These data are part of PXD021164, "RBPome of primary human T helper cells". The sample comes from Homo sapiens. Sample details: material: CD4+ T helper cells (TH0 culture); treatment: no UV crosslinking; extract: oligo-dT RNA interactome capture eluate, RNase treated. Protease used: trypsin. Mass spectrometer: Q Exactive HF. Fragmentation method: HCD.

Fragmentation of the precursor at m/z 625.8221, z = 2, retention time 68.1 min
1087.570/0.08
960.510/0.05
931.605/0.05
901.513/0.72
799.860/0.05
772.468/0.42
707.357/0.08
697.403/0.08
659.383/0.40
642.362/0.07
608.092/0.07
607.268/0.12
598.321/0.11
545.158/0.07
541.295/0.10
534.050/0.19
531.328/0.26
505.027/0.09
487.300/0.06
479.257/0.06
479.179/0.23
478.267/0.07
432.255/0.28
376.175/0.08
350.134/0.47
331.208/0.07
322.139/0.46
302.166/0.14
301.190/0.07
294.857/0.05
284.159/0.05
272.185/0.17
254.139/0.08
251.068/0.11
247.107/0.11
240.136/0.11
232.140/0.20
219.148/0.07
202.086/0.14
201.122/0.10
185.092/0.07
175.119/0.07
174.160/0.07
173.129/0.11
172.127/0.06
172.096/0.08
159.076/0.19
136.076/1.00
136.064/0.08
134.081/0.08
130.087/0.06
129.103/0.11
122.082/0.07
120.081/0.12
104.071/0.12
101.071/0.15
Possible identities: {"YE[Carbamidomethyl]ELQVTVGR": "75%", "[Carbamidomethyl]-YEELQVTVGR": "15%"}
Organism: Homo sapiens | Precursor neutral mass: 1249.630 Da
Assigned peaks, assuming the first: 101.071 (imm. Q) | 136.076 (imm. Y) | 173.129 (internal VT-CO) | 175.119 (y1) | 201.122 (internal VT) | 232.140 (y2) | 322.139 (a2) | 331.208 (y3) | 350.134 (b2) | 432.255 (y4) | 479.179 (b3) | 531.328 (y5) | 642.362 (y6-NH3) | 659.383 (y6) | 772.468 (y7) | 901.513 (y8) | 1087.570 (y9)